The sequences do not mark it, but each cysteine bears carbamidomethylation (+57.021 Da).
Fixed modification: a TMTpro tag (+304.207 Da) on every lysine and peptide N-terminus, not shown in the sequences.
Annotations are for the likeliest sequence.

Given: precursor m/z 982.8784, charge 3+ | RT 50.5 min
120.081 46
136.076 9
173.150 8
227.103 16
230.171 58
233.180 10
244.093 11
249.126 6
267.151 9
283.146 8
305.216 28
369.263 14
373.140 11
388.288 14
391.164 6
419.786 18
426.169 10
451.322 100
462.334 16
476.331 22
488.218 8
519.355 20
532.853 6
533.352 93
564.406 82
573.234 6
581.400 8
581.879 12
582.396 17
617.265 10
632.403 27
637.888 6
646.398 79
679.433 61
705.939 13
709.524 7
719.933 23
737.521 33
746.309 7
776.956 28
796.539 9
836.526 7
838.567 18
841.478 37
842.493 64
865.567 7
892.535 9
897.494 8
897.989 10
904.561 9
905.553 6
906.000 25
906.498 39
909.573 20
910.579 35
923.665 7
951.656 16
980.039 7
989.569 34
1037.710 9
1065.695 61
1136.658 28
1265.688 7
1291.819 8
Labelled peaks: y(1) +K 451.322; y(2) +I 564.406; y(3) +D 679.433; y(4) +Y 842.493; y(5) +F 989.569; y(7) +EF 1265.688; b(1) +K 737.521; b(1)²⁺ 369.263; b(2) +T 838.567; b(2)²⁺ 419.786; b(3) +L 951.656; b(3)²⁺ 476.331; b(4) +N 1065.695; b(4)²⁺ 533.352; b(5)²⁺ +P 581.879; b(6)²⁺ +E 646.398; b(7)²⁺ +F 719.933; b(8)²⁺ +N 776.956; b(9)²⁺ +E 841.478; b(10)²⁺ +E 906.000; b(6)-NH3²⁺ 637.888; b(10)-NH3²⁺ 897.494; a(1) 709.524; a(3) 923.665; internal-PE 227.103; internal-NE 244.093; internal-NEE 373.140; internal-EFN 391.164; internal-FYD 426.169; internal-NPEF 488.218; internal-FFYD 573.234; immonium F 120.081; immonium Y 136.076; cleaved tag 305.216; b(10)-NH3²⁺ isotope 897.989; b(10)²⁺ isotope 906.498
Peptide: KTLNPEFNEEFFYDIK
Match probability: 99%
Mods: only the fixed ones
Elemental formula: C120[13C]21H211N23[15N]6O38
Calculated mass: 2945.5996 Da
Error: +4.7 ppm
Backbone bonds with an ion: 15 of 15

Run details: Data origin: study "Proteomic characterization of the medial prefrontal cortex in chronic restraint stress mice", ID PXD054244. This one is from Mus musculus. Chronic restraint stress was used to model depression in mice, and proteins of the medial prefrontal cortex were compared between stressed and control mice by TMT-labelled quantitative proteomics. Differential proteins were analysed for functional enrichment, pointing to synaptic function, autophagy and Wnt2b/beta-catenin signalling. Experimental condition: material: medial prefrontal cortex. Protease for the digest: trypsin. Recorded on Orbitrap Fusion Lumos.